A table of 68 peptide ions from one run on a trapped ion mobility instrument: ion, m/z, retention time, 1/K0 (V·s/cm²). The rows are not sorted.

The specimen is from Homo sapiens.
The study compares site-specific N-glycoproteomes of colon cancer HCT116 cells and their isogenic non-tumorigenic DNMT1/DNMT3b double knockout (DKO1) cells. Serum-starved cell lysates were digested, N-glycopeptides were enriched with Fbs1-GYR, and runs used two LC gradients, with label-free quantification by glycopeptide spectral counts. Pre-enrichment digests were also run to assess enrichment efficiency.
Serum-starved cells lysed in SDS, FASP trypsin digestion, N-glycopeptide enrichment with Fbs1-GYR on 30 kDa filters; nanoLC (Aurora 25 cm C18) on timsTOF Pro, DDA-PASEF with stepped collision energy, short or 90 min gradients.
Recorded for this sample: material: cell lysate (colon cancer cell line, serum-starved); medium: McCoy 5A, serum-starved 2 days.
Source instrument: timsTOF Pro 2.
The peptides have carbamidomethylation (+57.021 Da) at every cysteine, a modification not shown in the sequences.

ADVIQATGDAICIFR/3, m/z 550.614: 41.9 min, 1/K0 0.856
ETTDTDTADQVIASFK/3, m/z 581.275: 34.4 min, 1/K0 0.856
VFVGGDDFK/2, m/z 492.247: 22.4 min, 1/K0 0.837
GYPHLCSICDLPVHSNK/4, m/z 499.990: 25.2 min, 1/K0 0.818
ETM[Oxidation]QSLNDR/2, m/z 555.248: 2.8 min, 1/K0 0.881
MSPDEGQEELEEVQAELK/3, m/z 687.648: 38.5 min, 1/K0 0.946
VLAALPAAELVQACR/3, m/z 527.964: 38.0 min, 1/K0 0.875
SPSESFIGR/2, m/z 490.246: 16.5 min, 1/K0 0.837
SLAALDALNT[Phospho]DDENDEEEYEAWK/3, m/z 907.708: 44.2 min, 1/K0 0.977
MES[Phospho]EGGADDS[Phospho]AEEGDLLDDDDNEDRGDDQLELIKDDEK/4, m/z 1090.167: 38.9 min, 1/K0 0.933
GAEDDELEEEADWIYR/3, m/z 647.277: 40.2 min, 1/K0 0.904
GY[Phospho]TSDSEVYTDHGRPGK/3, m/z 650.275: 14.6 min, 1/K0 0.851
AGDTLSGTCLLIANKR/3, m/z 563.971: 25.5 min, 1/K0 0.873
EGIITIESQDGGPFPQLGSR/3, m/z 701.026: 41.4 min, 1/K0 0.885
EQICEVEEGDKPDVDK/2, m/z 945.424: 16.7 min, 1/K0 1.148
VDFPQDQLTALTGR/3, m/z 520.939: 37.8 min, 1/K0 0.827
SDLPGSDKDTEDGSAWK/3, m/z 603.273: 18.0 min, 1/K0 0.844
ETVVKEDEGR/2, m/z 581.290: 11.5 min, 1/K0 0.899
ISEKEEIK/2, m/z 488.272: 11.8 min, 1/K0 0.847
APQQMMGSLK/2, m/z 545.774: 17.3 min, 1/K0 0.881
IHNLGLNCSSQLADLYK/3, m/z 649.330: 31.2 min, 1/K0 0.882
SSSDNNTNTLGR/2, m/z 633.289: 5.7 min, 1/K0 0.902
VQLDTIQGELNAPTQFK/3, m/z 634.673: 36.5 min, 1/K0 0.922
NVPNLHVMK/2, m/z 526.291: 16.5 min, 1/K0 0.898
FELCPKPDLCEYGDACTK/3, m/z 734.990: 29.7 min, 1/K0 0.913
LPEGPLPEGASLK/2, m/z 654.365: 28.0 min, 1/K0 1.010
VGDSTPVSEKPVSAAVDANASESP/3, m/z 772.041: 25.0 min, 1/K0 0.958
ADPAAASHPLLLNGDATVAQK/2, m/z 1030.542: 25.3 min, 1/K0 1.198
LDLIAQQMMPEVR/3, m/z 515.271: 39.7 min, 1/K0 0.840
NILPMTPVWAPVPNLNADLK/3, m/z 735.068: 50.4 min, 1/K0 0.892
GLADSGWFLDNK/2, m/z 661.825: 37.1 min, 1/K0 0.957
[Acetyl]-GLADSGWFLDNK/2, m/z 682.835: 31.4 min, 1/K0 0.987
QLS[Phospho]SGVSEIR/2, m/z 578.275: 21.9 min, 1/K0 0.891
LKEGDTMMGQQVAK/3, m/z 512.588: 14.3 min, 1/K0 0.782
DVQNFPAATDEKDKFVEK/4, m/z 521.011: 22.1 min, 1/K0 0.786
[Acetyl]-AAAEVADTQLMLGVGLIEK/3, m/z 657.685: 51.7 min, 1/K0 0.931
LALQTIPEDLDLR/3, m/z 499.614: 41.3 min, 1/K0 0.789
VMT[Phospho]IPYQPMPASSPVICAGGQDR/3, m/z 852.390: 41.1 min, 1/K0 0.987
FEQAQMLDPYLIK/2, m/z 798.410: 39.3 min, 1/K0 1.089
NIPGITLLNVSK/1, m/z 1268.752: 38.4 min, 1/K0 1.533
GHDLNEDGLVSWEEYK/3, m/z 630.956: 31.2 min, 1/K0 0.928
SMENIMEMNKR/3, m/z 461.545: 19.4 min, 1/K0 0.767
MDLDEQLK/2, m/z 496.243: 21.3 min, 1/K0 0.853
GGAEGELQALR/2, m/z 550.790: 20.1 min, 1/K0 0.884
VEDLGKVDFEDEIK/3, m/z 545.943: 30.3 min, 1/K0 0.852
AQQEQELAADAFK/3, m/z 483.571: 23.3 min, 1/K0 0.775
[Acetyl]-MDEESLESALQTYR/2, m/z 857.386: 45.8 min, 1/K0 1.140
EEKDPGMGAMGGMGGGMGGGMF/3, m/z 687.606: 39.3 min, 1/K0 0.882
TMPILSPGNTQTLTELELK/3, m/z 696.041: 44.2 min, 1/K0 0.939
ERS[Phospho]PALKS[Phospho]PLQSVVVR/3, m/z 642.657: 28.7 min, 1/K0 0.862
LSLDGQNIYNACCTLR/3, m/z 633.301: 33.0 min, 1/K0 0.882
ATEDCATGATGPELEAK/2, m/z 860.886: 16.8 min, 1/K0 1.057
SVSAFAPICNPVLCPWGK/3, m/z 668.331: 45.2 min, 1/K0 0.881
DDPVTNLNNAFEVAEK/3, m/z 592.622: 38.3 min, 1/K0 0.847
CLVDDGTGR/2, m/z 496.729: 9.2 min, 1/K0 0.830
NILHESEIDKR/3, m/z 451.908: 11.4 min, 1/K0 0.739
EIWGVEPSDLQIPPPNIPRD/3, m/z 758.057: 46.5 min, 1/K0 0.892
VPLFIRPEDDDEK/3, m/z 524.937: 25.6 min, 1/K0 0.864
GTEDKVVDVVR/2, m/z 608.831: 16.2 min, 1/K0 0.947
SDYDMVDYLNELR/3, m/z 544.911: 44.0 min, 1/K0 0.838
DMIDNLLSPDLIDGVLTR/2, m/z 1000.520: 52.2 min, 1/K0 1.188
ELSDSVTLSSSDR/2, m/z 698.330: 20.7 min, 1/K0 0.980
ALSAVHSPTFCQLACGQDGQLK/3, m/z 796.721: 29.2 min, 1/K0 0.964
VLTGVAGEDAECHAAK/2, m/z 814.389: 13.6 min, 1/K0 1.133
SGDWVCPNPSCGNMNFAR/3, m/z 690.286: 31.0 min, 1/K0 0.878
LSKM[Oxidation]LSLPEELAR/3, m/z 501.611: 36.1 min, 1/K0 0.864
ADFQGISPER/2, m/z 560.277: 19.3 min, 1/K0 0.875
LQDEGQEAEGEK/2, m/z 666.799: 7.7 min, 1/K0 0.932